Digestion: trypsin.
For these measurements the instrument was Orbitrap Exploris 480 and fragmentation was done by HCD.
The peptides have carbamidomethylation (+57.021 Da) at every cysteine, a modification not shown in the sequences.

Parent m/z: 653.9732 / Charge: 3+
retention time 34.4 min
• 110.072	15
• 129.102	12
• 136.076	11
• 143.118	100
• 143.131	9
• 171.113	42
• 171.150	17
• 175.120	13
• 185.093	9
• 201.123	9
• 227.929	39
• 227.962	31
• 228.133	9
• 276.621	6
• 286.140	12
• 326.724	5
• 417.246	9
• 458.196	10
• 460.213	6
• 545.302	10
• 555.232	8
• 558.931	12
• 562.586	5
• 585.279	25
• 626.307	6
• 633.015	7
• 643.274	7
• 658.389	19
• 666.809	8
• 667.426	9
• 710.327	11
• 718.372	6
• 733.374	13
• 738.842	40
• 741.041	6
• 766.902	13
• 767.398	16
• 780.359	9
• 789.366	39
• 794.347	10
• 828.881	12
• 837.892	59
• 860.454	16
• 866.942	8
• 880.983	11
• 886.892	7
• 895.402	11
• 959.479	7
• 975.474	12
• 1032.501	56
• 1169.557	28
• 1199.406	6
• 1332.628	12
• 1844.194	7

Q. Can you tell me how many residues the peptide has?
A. 18 residues.

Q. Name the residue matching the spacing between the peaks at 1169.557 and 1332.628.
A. Subtraction gives 163.071, which matches the residue mass of tyrosine (Y) (163.063).

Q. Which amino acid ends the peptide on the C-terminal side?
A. Arginine, written R.

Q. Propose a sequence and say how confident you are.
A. GIDPTGSYHGDSDLQLER [0.99]

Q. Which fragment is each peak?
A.
mz,ion
143.118,a2
837.892,y15^2
1032.501,y9
171.113,b2
738.842,y13^2
789.366,y14^2
1169.557,y10
585.279,y10^2
658.389,y5
860.454,y7
110.072,H immonium
175.120,y1
558.931,y15^3
286.140,b3
975.474,y8
828.881,b16^2
1332.628,y11
710.327,y12^2
895.402,y16^2
136.076,Y immonium
545.302,y4
417.246,y3
780.359,y14-H2O^2
666.809,y11^2
886.892,y16-NH3^2